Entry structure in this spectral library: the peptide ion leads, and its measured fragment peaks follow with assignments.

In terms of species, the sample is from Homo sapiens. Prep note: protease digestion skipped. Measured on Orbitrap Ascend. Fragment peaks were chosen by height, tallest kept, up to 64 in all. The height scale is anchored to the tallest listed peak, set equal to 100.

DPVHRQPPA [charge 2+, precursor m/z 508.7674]
110.07 ... 3 (imm(H));
120.08 ... 1;
129.10 ... 23;
169.13 ... 2;
185.09 ... 4 (a2);
185.13 ... 1;
187.11 ... 5 (y2);
188.07 ... 1;
195.11 ... 1;
196.06 ... 1;
212.14 ... 2;
213.09 ... 3 (b2);
221.96 ... 2;
230.15 ... 5;
235.12 ... 2;
277.12 ... 1;
284.16 ... 17 (y3);
294.14 ... 2 (b3-H2O);
294.17 ... 2;
309.68 ... 1;
312.16 ... 2 (b3);
379.69 ... 1;
394.21 ... 1 (y4-H2O);
407.72 ... 2;
435.73 ... 1;
449.21 ... 1 (b4);
458.25 ... 1;
458.73 ... 1;
486.76 ... 3;
490.29 ... 1 (internal PVHR);
490.76 ... 1;
491.25 ... 1;
494.24 ... 1;
499.25 ... 6;
506.24 ... 6;
512.25 ... 3;
568.32 ... 8 (y5);
595.31 ... 1;
605.32 ... 4 (b5);
618.35 ... 6 (internal PVHRQ);
641.29 ... 1;
658.32 ... 6;
690.32 ... 1;
705.38 ... 41 (y6);
715.40 ... 2 (internal PVHRQP);
733.37 ... 19 (b6);
757.36 ... 3;
786.42 ... 2;
787.41 ... 1;
788.36 ... 57;
790.40 ... 1;
804.45 ... 11 (y7);
830.43 ... 7 (b7);
879.38 ... 1;
883.49 ... 3;
887.46 ... 7;
901.50 ... 38 (y8);
927.48 ... 3 (b8);
944.51 ... 4;
954.49 ... 2;
967.49 ... 2;
988.54 ... 13;
998.52 ... 21;
1016.53 ... 100 (prec)
Confidence in the match: confident, 99%

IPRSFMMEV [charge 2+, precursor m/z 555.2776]
118.09 ... 7 (y1);
120.08 ... 8 (imm(F));
129.10 ... 4;
133.09 ... 3;
136.08 ... 10;
159.09 ... 4;
165.05 ... 3;
166.09 ... 4;
182.08 ... 4;
183.11 ... 15;
183.15 ... 2 (a2);
188.07 ... 19;
205.10 ... 6;
229.12 ... 45 (y2-H2O);
233.10 ... 5 (internal ME-CO);
235.09 ... 2;
235.14 ... 2;
247.11 ... 4;
247.13 ... 2 (y2);
249.16 ... 6;
261.09 ... 12 (internal ME);
265.12 ... 8;
312.69 ... 4;
328.70 ... 6;
352.70 ... 2;
360.16 ... 2 (y3-H2O);
375.68 ... 5;
378.17 ... 3 (y3);
418.22 ... 4;
426.20 ... 2;
488.26 ... 2 (internal PRSF);
489.73 ... 2 (y8-H2O++);
573.35 ... 3 (a5);
591.31 ... 2;
591.36 ... 6;
601.35 ... 11 (b5);
619.30 ... 13 (internal PRSFM);
652.38 ... 2;
704.39 ... 10 (a6);
720.41 ... 5;
722.34 ... 3;
732.39 ... 66 (b6);
750.34 ... 19 (internal PRSFMM);
752.36 ... 3;
787.43 ... 12;
791.40 ... 2;
817.46 ... 60;
834.47 ... 6;
835.43 ... 35 (a7);
848.49 ... 3;
851.39 ... 4;
861.43 ... 7;
863.43 ... 100 (b7);
879.39 ... 48;
888.52 ... 2;
899.42 ... 13 (y7);
916.47 ... 5;
926.47 ... 3;
964.47 ... 22 (a8);
978.46 ... 3 (y8-H2O);
979.45 ... 3 (y8-NH3);
992.47 ... 87 (b8);
996.47 ... 54 (y8);
1010.47 ... 2
Confidence in the match: confident, 99%

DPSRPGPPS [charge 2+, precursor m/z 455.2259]
110.07 ... 6;
125.07 ... 3;
129.07 ... 2;
129.10 ... 4;
130.05 ... 3;
135.03 ... 2;
147.08 ... 2;
155.08 ... 3 (internal PG);
167.08 ... 3;
185.09 ... 23 (a2);
187.11 ... 10;
195.08 ... 4 (b2-H2O);
203.10 ... 18 (y2);
213.09 ... 7 (b2);
218.11 ... 4;
227.11 ... 7;
248.14 ... 3;
252.13 ... 2 (internal PGP);
289.69 ... 3;
296.66 ... 7 (y6-H2O++);
300.12 ... 3 (b3);
300.16 ... 32 (y3);
311.21 ... 3;
324.66 ... 2;
340.18 ... 6 (y7-H2O++);
341.19 ... 24 (internal PSR);
345.17 ... 2 (b7-H2O++);
345.67 ... 4 (b7-NH3++);
353.72 ... 2;
357.18 ... 4 (y4);
367.16 ... 3;
382.25 ... 3;
388.71 ... 4 (y8-H2O++);
445.79 ... 2;
446.22 ... 6 (prec-H2O++);
495.27 ... 22 (internal PSRPG);
495.34 ... 3;
533.25 ... 8;
553.27 ... 4 (b5);
578.38 ... 5;
592.28 ... 6 (b6-H2O);
592.32 ... 5 (y6-H2O);
607.30 ... 3;
610.29 ... 74 (b6);
620.28 ... 3;
630.30 ... 5;
649.41 ... 18;
650.33 ... 7;
663.47 ... 15;
679.35 ... 6 (y7-H2O);
691.46 ... 11;
697.36 ... 78 (y7);
707.35 ... 73 (b7);
734.50 ... 14;
748.38 ... 3;
762.49 ... 2;
794.42 ... 49 (y8);
795.48 ... 17;
804.40 ... 19 (b8);
814.39 ... 9;
837.53 ... 6;
874.41 ... 18;
908.57 ... 100;
909.45 ... 22 (prec)
Confidence in the match: confident, 99%

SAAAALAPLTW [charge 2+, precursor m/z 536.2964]
110.07 ... 5;
120.08 ... 58;
129.10 ... 8;
131.08 ... 17 (a2);
136.08 ... 35;
141.10 ... 4;
146.06 ... 8;
149.04 ... 5;
159.08 ... 10 (b2);
159.09 ... 11 (imm(W));
165.05 ... 16;
166.09 ... 22;
173.13 ... 4;
175.07 ... 5;
182.08 ... 19;
183.15 ... 16;
184.07 ... 12;
185.09 ... 6;
188.07 ... 100;
205.10 ... 27 (y1);
211.14 ... 12;
212.10 ... 6 (b3-H2O);
214.12 ... 6 (internal AAA);
215.14 ... 6;
223.11 ... 14;
226.12 ... 4;
230.11 ... 14 (b3);
245.09 ... 5;
256.13 ... 7;
265.15 ... 6;
267.13 ... 5;
281.05 ... 35;
282.18 ... 7 (internal LAP);
283.14 ... 10 (b4-H2O);
285.16 ... 5 (internal AAAA);
288.13 ... 5 (y2-H2O);
292.13 ... 4;
294.18 ... 6 (internal PLT-H2O);
299.06 ... 11;
301.15 ... 13 (b4);
306.15 ... 41 (y2);
312.19 ... 16 (internal PLT);
327.17 ... 5;
341.02 ... 5;
354.18 ... 20 (b5-H2O);
369.21 ... 5;
372.19 ... 19 (b5);
383.23 ... 6 (internal APLT);
398.24 ... 5;
401.22 ... 6 (y3-H2O);
415.04 ... 13;
422.24 ... 4;
425.21 ... 5;
440.25 ... 7;
443.23 ... 5;
467.26 ... 10 (b6-H2O);
469.28 ... 4;
485.27 ... 12 (b6);
498.27 ... 20 (y4-H2O);
511.29 ... 4;
516.28 ... 23 (y4);
538.30 ... 5 (b7-H2O);
546.27 ... 6;
1071.62 ... 8
Confidence in the match: confident, 99%

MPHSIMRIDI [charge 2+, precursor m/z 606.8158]
110.07 ... 10 (imm(H));
120.08 ... 13;
129.10 ... 6;
136.08 ... 12;
166.09 ... 10;
188.07 ... 5;
201.11 ... 2 (a2);
217.13 ... 3;
221.08 ... 2;
225.10 ... 4 (internal HS);
233.13 ... 6;
235.12 ... 3 (internal PH);
245.13 ... 2;
249.12 ... 2;
249.16 ... 6;
261.12 ... 2;
265.12 ... 2;
267.13 ... 8;
277.12 ... 2;
277.16 ... 2;
348.15 ... 2 (b3-H2O);
350.14 ... 3;
362.17 ... 3;
366.16 ... 2 (b3);
463.22 ... 2;
497.76 ... 2;
509.24 ... 4;
524.26 ... 3;
527.25 ... 3;
532.29 ... 3 (y9-H2O++);
573.26 ... 6;
589.30 ... 2;
647.36 ... 5 (y5);
658.35 ... 3;
673.37 ... 3;
686.35 ... 22;
716.38 ... 2;
734.38 ... 2;
760.44 ... 9 (y6);
783.40 ... 6;
787.31 ... 3;
804.40 ... 7;
818.40 ... 2;
825.49 ... 2;
829.46 ... 2 (y7-H2O);
836.45 ... 7;
847.47 ... 30 (y7);
853.43 ... 12;
857.45 ... 3;
871.44 ... 11;
918.47 ... 7;
946.46 ... 24;
950.37 ... 5;
951.47 ... 8;
966.52 ... 24;
968.38 ... 3;
984.53 ... 100 (y8);
1029.50 ... 3;
1047.51 ... 6;
1048.52 ... 9;
1081.59 ... 14 (y9);
1131.61 ... 4;
1194.60 ... 12;
1212.62 ... 23 (prec)
Confidence in the match: confident, 99%